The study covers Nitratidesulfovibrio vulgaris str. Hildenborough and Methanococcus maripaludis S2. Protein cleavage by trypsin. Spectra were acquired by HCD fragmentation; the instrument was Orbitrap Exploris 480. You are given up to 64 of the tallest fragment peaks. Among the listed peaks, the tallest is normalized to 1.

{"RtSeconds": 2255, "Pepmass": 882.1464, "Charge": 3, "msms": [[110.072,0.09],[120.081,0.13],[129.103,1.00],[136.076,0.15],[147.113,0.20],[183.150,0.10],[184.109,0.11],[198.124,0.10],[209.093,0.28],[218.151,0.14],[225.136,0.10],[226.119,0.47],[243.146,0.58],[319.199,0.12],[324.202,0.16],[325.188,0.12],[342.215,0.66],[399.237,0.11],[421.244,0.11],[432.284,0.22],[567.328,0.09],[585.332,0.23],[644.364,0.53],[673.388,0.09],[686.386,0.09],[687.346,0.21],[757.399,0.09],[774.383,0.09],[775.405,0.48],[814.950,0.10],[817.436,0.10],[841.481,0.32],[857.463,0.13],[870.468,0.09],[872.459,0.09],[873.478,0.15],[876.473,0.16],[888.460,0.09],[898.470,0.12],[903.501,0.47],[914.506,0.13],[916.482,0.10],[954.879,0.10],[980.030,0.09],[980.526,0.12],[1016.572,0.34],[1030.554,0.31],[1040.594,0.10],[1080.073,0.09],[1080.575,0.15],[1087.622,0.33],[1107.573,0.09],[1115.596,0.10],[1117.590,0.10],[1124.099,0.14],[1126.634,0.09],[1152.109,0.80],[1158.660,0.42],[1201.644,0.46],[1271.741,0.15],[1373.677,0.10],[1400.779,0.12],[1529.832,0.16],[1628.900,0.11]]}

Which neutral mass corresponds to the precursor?
Computed: 2643.417 Da. Method: (m/z − 1.00728) × 3.

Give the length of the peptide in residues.
Its length is 25 residues.

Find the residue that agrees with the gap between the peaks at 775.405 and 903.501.
Observed 128.096, residue mass 128.095, matched to lysine (K).

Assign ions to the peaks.
y1 (147.11), y2 (218.15), y3 (319.20), y4 (432.28), y6 (644.36), y7 (775.41), y8 (903.50), y10 (1087.62), y11 (1158.66), y12 (1271.74), y13 (1400.78), y14 (1529.83), y15 (1628.90), y15(2+) (814.95), y17(2+) (914.51), y18(2+) (980.03), y19(2+) (1030.55), y20(2+) (1080.07), y22(2+) (1152.11), y23(2+) (1201.64), b2 (243.15), b3 (342.22), b4 (399.24), b6 (585.33), b7 (686.39), b8 (817.44), b9 (888.46), b11 (1115.60), b13 (1373.68), b13(2+) (687.35), y1-H2O (129.10), y7-H2O (757.40), y16-NH3(2+) (870.47), b2-H2O (225.14), b2-NH3 (226.12), b3-H2O (324.20), b3-NH3 (325.19), b6-H2O (567.33), precursor-NH3(3+) (876.47), y18(2+) M+1 (980.53), y20(2+) M+1 (1080.58)

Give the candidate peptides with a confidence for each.
1) NKVGSVTMAQVEEIAALKMPDLTAK (prob. 99%)

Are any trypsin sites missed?
Yes, 2: after K2 and K18.

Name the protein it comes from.
Large ribosomal subunit protein uL11 (rplK, P62433, Nitratidesulfovibrio vulgaris), residues 95 to 119.

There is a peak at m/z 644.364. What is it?
m/z 644.364 is y6: the last 6 residues (PDLTAK), charge 1+.